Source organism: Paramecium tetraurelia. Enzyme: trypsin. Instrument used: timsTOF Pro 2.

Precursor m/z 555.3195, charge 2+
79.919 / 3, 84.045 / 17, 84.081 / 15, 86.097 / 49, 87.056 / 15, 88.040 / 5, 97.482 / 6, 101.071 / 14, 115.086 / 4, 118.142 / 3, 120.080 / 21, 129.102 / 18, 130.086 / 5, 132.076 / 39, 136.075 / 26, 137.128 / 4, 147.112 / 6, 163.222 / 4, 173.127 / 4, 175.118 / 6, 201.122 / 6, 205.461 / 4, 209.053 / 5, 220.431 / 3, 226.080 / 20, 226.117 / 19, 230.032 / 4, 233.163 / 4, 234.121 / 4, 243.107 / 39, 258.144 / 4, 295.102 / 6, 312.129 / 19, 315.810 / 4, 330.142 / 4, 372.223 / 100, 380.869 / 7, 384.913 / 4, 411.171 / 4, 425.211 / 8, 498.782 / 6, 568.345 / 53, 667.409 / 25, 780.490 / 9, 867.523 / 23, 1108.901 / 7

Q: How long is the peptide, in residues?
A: It contains 10 residues.

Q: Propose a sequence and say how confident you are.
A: NQSIVPVPQK (very strong)

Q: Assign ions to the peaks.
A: 84.045 [Imm-Q-NH3]; 84.081 [Imm-K-NH3]; 86.097 [Imm-L/I]; 87.056 [a1]; 101.071 [Imm-Q]; 129.102 [y1-H2O]; 130.086 [y1-NH3]; 147.112 [y1]; 173.127 [SI-CO internal]; 201.122 [SI internal]; 226.080 [b2-NH3]; 226.117 [PQ internal]; 243.107 [b2]; 258.144 [y2-NH3]; 312.129 [b3-H2O]; 330.142 [b3]; 372.223 [y3]; 425.211 [b4-H2O]; 568.345 [y5]; 667.409 [y6]; 780.490 [y7]; 867.523 [y8]

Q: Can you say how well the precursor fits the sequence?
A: The error is +0.4 ppm, given a calculated m/z of 555.3193.

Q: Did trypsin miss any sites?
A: No.